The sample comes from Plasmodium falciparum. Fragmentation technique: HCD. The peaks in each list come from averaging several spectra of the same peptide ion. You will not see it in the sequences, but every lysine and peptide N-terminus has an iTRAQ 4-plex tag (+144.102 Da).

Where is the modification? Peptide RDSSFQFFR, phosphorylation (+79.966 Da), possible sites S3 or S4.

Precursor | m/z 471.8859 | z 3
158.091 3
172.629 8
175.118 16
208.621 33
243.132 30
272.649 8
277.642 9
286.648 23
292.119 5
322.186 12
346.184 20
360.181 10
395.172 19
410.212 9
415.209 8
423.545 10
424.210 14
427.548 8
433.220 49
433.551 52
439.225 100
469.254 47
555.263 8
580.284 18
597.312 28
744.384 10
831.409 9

S3 accounts for b3++ at 292.119 and y6 at 831.409, which S4 cannot do. The modification resides on S3; written in full, RDS[+79.9663]SFQFFR.

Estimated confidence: secure, 98%
Peak annotations:
158.091  y1-NH3
175.118  y1
208.621  b2++
243.132  b3-H3PO4++
286.648  b4-H3PO4++
292.119  b3++
322.186  y2
360.181  b5-H3PO4++
424.210  b6-H3PO4++
439.225  precursor-H3PO4+++
469.254  y3
580.284  y4-NH3
597.312  y4
744.384  y5
831.409  y6